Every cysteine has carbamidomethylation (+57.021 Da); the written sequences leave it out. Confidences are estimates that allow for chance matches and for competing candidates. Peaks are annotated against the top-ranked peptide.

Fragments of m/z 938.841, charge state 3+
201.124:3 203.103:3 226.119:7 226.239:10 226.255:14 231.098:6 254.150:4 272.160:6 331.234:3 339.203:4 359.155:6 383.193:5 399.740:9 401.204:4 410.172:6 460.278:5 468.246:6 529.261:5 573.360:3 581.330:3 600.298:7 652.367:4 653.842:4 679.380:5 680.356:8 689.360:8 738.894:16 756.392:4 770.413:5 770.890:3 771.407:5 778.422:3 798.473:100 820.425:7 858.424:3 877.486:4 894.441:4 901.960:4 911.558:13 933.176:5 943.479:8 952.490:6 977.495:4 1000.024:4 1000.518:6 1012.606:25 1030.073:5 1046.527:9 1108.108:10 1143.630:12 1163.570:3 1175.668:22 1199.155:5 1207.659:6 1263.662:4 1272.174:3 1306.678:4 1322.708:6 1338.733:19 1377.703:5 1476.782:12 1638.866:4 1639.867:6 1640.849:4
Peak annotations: y2-NH3 = 201.124 | int TE-CO = 203.103 | int PQ = 226.119 | int TE = 231.098 | b3-H2O = 254.150 | b3 = 272.160 | y3 = 331.234 | int IPQ = 339.203 | int TEQ = 359.155 | b4-H2O = 383.193 | y7²⁺ = 399.740 | b4 = 401.204 | y4 = 460.278 | int PQIE = 468.246 | b5 = 529.261 | y5 = 573.360 | int PQIEL = 581.330 | b6 = 600.298 | int PQIELA = 652.367 | b14-H2O²⁺ = 680.356 | b14²⁺ = 689.360 | b15²⁺ = 738.894 | b8 = 756.392 | y7 = 798.473 | b16²⁺ = 820.425 | b17²⁺ = 901.960 | y8 = 911.558 | b18-H2O²⁺ = 943.479 | b18²⁺ = 952.490 | b19-H2O²⁺ = 1000.024 | b19-NH3²⁺ = 1000.518 | y9 = 1012.606 | y18²⁺ = 1030.073 | y20²⁺ = 1108.108 | y21²⁺ = 1143.630 | y10 = 1175.668 | y22-NH3²⁺ = 1199.155 | y22²⁺ = 1207.659 | b13 = 1263.662 | y23²⁺ = 1272.174 | y24²⁺ = 1322.708 | y11 = 1338.733 | b14 = 1377.703 | b15 = 1476.782 | y14 = 1638.866 | y14 isotope = 1639.867
Peptide call: AVTEQAGVLAHVSNVYYTIPQIELAK
Assignment confidence: confident
Formula: C128H204N32O39 | Theoretical neutral mass: 2813.4963 Da | Matched intensity: 82% | Backbone bonds with an ion: 17 of 25 | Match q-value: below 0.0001 | Measured neutral mass: 2813.501 Da | Order not shown by the fragments: A1-V2, G7-V8, L9-V12, P20-Q21, L24-K26

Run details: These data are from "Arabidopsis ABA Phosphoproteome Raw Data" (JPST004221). The sample analysed here came from Arabidopsis thaliana. Sample details: strain: Col-0; genotype: wild type; material: shoot; treatment: abscisic acid (ABA); dose: 50 µM; time: 90 min; extract: phosphopeptide enrichment (HAMMOC). Digestion protease: trypsin. Instrument and fragmentation method: Q Exactive, HCD.